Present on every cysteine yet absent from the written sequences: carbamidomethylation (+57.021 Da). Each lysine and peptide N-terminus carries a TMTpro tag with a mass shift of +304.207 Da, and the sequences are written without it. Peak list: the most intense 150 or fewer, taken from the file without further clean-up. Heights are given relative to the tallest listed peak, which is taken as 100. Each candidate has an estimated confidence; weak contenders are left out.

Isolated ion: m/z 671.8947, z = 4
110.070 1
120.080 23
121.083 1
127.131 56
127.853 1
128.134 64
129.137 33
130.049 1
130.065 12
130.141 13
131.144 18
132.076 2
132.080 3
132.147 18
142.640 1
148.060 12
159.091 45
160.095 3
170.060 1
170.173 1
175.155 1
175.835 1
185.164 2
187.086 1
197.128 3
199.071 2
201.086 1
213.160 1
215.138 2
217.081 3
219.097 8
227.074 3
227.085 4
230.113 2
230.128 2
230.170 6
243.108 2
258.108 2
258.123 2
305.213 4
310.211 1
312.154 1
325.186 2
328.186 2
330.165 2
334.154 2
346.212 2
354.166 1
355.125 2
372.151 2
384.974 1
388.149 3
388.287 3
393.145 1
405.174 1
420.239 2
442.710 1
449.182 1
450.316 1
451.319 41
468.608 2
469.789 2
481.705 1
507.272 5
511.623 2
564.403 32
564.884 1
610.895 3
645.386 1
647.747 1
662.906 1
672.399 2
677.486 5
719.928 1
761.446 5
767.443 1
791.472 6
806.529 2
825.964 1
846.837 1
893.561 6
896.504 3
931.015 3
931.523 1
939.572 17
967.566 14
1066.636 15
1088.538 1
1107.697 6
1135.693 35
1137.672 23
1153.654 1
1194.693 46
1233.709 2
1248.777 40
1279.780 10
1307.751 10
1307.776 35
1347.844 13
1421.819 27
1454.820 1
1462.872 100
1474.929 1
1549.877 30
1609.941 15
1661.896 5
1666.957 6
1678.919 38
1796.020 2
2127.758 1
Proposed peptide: DKDVAGLNQELSELLK
Confidence in the match: secure, 99%
Lower-ranked matches: n/a
Elemental formula: C100[13C]21H205N23[15N]6O37 | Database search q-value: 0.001 | Observed mass: 2683.550 Da
Assigned peaks: y1 = 451.319 | y2 = 564.403 | y3 = 677.486 | y4 = 806.529 | y5 = 893.561 | y7 = 1135.693 | b1 = 420.239 | b3 = 967.566 | b4 = 1066.636 | b5 = 1137.672 | b6 = 1194.693 | b7 = 1307.776 | b8 = 1421.819 | b9 = 1549.877 | b10 = 1678.919 | b11++ = 896.504 | b7-H2O++ = 645.386 | b10-NH3 = 1661.896 | b12-H2O++ = 931.015 | a3 = 939.572 | a7 = 1279.780 | internal SE-H2O = 199.071 | internal SE = 217.081 | internal QE-CO = 230.113 | internal NQ = 243.108 | internal QE = 258.108 | internal ELS-H2O = 312.154 | internal ELS = 330.165 | internal NQE = 372.151 | cleaved tag = 305.213 | reporter = 127.131 | reporter = 128.134 | reporter = 129.137 | reporter = 130.141 | reporter = 131.144 | reporter = 132.147 | b12-H2O++ M+1 = 931.523

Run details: The peptides result from digestion with trypsin. Instrument: Orbitrap Exploris 480. Where isotope peaks gave a fragment's charge, it was converted to its singly charged m/z.